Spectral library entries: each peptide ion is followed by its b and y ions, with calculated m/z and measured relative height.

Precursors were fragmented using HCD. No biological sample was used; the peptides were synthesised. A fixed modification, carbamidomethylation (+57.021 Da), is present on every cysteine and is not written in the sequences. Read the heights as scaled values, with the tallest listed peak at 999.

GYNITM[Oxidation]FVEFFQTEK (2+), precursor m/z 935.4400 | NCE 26
147.113/90 <y1>
221.092/220 <b2>
276.155/70 <y2>
335.135/999 <b3>
377.203/300 <y3>
448.219/230 <b4>
505.262/240 <y4>
549.267/160 <b5>
652.330/300 <y5>
661.310/30 <y10++>
696.302/90 <b6>
711.834/90 <y11++>
768.376/20 <y12++>
799.398/380 <y6>
843.371/80 <b7>
928.441/649 <y7>
942.439/80 <b8>
1027.510/509 <y8>
1071.482/30 <b9>
1174.578/639 <y9>
1218.550/30 <b10>
1321.613/400 <y10>
1365.618/20 <b11>
1422.661/769 <y11>
1535.745/70 <y12>

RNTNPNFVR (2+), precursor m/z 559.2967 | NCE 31
175.119/999 <y1>
274.187/70 <y2>
349.172/170 <b6++>
422.707/150 <b7++>
486.242/360 <b4>
632.352/190 <y5>
697.338/300 <b6>
746.394/90 <y6>
844.406/270 <b7>
847.442/140 <y7>
943.474/529 <b8>
961.485/350 <y8>

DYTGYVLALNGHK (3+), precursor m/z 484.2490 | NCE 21
147.113/10 <y1>
279.098/150 <b2>
284.664/10 <y5++>
341.193/10 <y3>
376.724/20 <y7++>
380.145/30 <b3>
426.259/40 <y8++>
455.236/40 <y4>
507.790/60 <y9++>
536.301/290 <y10++>
568.320/70 <y5>
586.825/999 <y11++>
639.357/120 <y6>
668.356/10 <y12++>
752.441/100 <y7>
851.510/40 <y8>

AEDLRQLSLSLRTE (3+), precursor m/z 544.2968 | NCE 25
201.087/361 <b2>
303.166/108 <y5++>
316.114/108 <b3>
357.182/84 <b6++>
359.708/84 <y6++>
405.209/120 <y3>
413.725/96 <b7++>
457.241/156 <b8++>
459.766/36 <y8++>
513.783/36 <b9++>
518.293/241 <y4>
585.299/36 <b5>
601.846/84 <y10++>
605.325/999 <y5>
658.388/120 <y11++>
713.358/156 <b6>
715.902/421 <y12++>
718.409/385 <y6>
780.423/72 <y13++>
805.441/385 <y7>
826.442/96 <b7>
913.474/169 <b8>
1026.558/48 <b9>